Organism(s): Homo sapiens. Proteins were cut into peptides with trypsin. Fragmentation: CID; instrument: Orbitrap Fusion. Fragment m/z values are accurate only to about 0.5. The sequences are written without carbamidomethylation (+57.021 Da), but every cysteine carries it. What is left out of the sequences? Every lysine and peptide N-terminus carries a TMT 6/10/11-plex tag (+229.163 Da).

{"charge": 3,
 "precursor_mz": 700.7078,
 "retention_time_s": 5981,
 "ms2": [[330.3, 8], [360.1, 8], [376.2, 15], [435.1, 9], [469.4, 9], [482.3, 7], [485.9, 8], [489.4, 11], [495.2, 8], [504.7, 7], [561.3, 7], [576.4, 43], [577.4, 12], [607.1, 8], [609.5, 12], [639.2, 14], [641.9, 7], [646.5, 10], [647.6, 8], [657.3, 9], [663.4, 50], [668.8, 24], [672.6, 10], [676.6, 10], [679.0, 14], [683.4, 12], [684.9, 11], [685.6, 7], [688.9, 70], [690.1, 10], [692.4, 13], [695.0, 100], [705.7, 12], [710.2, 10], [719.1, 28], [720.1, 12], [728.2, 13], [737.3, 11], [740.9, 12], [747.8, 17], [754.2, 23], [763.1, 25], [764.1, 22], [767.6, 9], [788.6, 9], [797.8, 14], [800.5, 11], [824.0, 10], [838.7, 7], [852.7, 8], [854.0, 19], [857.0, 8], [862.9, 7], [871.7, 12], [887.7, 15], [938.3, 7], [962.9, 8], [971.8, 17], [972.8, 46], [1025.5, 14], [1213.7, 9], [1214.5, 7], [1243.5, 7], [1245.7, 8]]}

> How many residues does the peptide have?
A total of 15 residues.

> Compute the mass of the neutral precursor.
2099.102 Da. Working: subtract the proton mass 1.00728 from the m/z, then multiply by 3.

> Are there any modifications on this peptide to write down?
None.

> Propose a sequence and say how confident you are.
VFNFNSSSTSHSSLK
Certainty: very strong
Other contenders: none in contention

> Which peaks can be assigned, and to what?
376.2 y1, 489.4 y2, 576.4 y3, 663.4 y4, 800.5 y5, 887.7 y6, 330.3 y7^3+, 1025.5 b7, 1213.7 b9, 763.1 b12^2+, 862.9 b14^2+, 485.9 y7-18^2+, 641.9 b10-18^2+, 854.0 b14-18^2+, 695.0 precursor-18^3+, 577.4 y3 iso1